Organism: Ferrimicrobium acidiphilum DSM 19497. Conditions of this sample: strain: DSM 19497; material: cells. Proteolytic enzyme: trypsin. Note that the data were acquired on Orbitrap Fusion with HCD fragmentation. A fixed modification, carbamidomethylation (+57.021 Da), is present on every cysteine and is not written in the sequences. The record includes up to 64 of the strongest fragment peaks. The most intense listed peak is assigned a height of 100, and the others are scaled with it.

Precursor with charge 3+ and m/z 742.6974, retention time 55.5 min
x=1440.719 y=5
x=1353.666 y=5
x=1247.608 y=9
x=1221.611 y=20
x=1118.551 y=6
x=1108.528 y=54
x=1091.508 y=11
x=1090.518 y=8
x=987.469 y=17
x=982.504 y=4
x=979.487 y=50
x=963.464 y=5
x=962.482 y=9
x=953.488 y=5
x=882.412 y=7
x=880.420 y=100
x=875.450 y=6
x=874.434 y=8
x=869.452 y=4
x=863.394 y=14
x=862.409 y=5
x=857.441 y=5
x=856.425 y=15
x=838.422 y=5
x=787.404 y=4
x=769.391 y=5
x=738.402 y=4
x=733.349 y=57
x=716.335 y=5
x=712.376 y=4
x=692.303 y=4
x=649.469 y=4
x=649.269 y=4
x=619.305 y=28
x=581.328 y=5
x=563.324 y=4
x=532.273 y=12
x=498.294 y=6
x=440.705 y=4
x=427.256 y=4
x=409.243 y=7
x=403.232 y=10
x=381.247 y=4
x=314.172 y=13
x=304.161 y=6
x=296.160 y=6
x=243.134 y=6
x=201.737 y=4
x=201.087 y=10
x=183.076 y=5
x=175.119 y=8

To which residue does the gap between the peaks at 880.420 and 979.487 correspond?
The step is 99.067; valine (V) has residue mass 99.068 and matches it.

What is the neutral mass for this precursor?
By the relation M = (m/z − 1.00728) × 3, M is 2225.070 Da.

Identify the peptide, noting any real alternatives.
EALLATMGSMIEVFNSEVER
Estimated confidence: 99%

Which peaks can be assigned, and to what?
y1 (175.12) | y2 (304.16) | y3 (403.23) | y4 (532.27) | y5 (619.31) | y6 (733.35) | y7 (880.42) | y8 (979.49) | y9 (1108.53) | y10 (1221.61) | b2 (201.09) | b3 (314.17) | b4 (427.26) | b5 (498.29) | b8 (787.40) | b9 (874.43) | b11 (1118.55) | b12 (1247.61) | y7-H2O (862.41) | y7-NH3 (863.39) | y9-H2O (1090.52) | y9-NH3 (1091.51) | b2-H2O (183.08) | b3-H2O (296.16) | b4-H2O (409.24) | b6-H2O (581.33) | b7-H2O (712.38) | b8-H2O (769.39) | b9-H2O (856.43) | b10-H2O (987.47) | internal-IE (243.13)

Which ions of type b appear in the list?
b2, b3, b4, b5, b8, b9, b11 and b12.

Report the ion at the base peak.
What appears at m/z 880.420 is y7, namely the last 7 residues (FNSEVER), charge 1+.

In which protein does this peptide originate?
Type I restriction enzyme EcoKI subunit R (FEAC_19760, A0A0D8FT05), residues 1218 to 1237.